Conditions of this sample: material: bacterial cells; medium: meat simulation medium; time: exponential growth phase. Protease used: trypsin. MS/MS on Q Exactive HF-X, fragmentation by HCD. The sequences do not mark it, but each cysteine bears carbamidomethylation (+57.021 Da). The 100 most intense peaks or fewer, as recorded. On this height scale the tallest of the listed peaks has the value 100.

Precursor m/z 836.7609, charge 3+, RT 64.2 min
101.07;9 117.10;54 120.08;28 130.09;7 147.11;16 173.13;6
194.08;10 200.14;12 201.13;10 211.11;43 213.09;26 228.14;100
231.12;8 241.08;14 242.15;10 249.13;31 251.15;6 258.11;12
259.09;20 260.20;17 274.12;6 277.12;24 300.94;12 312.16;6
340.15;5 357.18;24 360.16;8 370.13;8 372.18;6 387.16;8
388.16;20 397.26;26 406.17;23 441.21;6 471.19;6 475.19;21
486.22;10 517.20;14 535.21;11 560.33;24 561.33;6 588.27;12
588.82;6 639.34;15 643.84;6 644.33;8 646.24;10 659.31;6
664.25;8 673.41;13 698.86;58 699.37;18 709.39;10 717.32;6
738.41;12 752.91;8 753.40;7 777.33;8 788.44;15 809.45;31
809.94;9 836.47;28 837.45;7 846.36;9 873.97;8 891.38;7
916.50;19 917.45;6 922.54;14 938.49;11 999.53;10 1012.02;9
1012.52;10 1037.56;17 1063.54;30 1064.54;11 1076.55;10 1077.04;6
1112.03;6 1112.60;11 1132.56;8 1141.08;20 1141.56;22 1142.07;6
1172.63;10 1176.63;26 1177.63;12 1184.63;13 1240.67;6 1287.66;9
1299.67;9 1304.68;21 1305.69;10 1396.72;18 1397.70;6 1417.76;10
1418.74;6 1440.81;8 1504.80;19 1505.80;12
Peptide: VQEEFEELSLQLM[Oxidation]QDIYHLK
Probability correct: 99%
Modified residues: oxidation on M13 | Precursor error: +14.1 ppm | Explained intensity: 60% | Bonds covered: 18 of 19 | Observed mass: 2507.261 Da
Peak labels: Q immonium (101.07), F immonium (120.08), y1-17 (130.09), y1 (147.11), int(LS-28) (173.13), a2 (200.14), int(LS) (201.13), b2-17 (211.11), b2 (228.14), int(LQ) (242.15), int(EF-28) (249.13), int(HL) (251.15), int(QE) (258.11), y2 (260.20), int(EF) (277.12), b3-17 (340.15), b3 (357.18), int(QEE) (387.16), int(EEF-18) (388.16), y3 (397.26), int(EEF) (406.17), b4 (486.22), int(EEFE) (535.21), y4 (560.33), y4 isotope (561.33), y9^2+ (588.82), y10-18^2+ (643.84), y10-17^2+ (644.33), y5 (673.41), y11^2+ (709.39), y12^2+ (752.91), y12^2+ isotope (753.40), y6 (788.44), y13^2+ (809.45), y13^2+ isotope (809.94), y14^2+ (873.97), b7 (891.38), y7 (916.50), y15^2+ (938.49), y8-64 (999.53), y16^2+ (1012.02), y16^2+ isotope (1012.52), y8 (1063.54), y8 isotope (1064.54), y17^2+ (1076.55), y18-17^2+ (1132.56), y18^2+ (1141.08), y9 (1176.63), y9 isotope (1177.63), y10-17 (1287.66), y10 (1304.68), y10 isotope (1305.69), y11 (1417.76), y12-64 (1440.81), y12 (1504.80), y12 isotope (1505.80)